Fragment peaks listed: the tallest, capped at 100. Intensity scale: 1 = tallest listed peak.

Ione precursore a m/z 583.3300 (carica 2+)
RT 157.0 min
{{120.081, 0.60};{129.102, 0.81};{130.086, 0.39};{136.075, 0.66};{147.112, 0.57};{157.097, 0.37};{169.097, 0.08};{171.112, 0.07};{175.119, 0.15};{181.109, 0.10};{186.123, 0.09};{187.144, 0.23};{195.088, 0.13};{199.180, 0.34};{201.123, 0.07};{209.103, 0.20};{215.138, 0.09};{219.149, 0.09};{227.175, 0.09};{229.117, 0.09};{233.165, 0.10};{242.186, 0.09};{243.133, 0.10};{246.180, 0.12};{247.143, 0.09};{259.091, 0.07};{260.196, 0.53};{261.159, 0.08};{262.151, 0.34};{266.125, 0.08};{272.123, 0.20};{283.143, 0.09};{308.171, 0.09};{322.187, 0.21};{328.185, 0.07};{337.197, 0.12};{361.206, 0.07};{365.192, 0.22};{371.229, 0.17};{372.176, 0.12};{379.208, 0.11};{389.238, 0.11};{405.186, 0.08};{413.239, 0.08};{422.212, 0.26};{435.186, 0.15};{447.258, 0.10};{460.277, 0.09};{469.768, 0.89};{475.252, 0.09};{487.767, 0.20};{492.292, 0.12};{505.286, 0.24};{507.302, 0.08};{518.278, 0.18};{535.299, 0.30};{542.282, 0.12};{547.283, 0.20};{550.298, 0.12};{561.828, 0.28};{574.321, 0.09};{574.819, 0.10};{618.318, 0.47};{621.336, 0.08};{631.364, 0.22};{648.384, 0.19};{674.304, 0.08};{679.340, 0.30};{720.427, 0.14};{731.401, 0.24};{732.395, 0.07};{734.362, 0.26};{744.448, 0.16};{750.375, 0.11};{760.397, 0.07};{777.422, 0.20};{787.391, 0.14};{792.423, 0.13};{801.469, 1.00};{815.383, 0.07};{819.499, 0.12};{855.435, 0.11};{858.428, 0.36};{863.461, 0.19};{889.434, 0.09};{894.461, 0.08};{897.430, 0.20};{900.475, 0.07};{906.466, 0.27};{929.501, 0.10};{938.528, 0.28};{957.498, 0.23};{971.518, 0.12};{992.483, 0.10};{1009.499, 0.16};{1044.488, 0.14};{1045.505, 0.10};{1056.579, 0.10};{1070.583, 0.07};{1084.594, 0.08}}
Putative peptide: (+43.01)-LAHGLLEELK
ID confidence: firm
Modifications: carbamylation on the N-terminus
Chemical formula: C52H88N14O16
Precursor error: -4.1 ppm
Cleavages seen: 9 of 9
Protein: Stalled ribosome sensor GCN1 (GCN1, Q92616)
Location: 600-609
Neutral mass: 1164.645 Da
Order not fixed by the main ion series: none
Fragment assignments: 147.11 -> y1, 260.20 -> y2, 389.24 -> y3, 518.28 -> y4, 631.36 -> y5, 744.45 -> y6, 801.47 -> y7, 938.53 -> y8, 469.77 -> y8++, 505.29 -> y9++, 157.10 -> b1, 365.19 -> b3, 422.21 -> b4, 535.30 -> b5, 648.38 -> b6, 777.42 -> b7, 906.47 -> b8, 130.09 -> y1-NH3, 242.19 -> y2-H2O, 371.23 -> y3-H2O, 129.10 -> a1, 337.20 -> a3, 507.30 -> a5, 574.32 -> p-H2O++, 574.82 -> p-NH3++, 171.11 -> internal-GL, 181.11 -> internal-AH-CO, 195.09 -> internal-HG, 199.18 -> internal-LL-CO, 209.10 -> internal-AH, 215.14 -> internal-LE-CO, 227.18 -> internal-LL, 243.13 -> internal-LE, 259.09 -> internal-EE, 266.13 -> internal-AHG, 308.17 -> internal-HGL, 372.18 -> internal-LEE, 379.21 -> internal-AHGL, 413.24 -> internal-GLLE

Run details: Taxon: Homo sapiens. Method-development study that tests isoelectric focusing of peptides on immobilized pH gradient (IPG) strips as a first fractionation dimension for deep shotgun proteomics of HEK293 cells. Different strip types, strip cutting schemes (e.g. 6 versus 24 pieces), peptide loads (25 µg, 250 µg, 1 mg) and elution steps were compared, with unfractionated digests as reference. Experimental condition: run type: fraction series; strain: HEK293; material: cells; dose: 250 µg peptide; fraction: 03. The protease here was trypsin. Peptides were fragmented with HCD.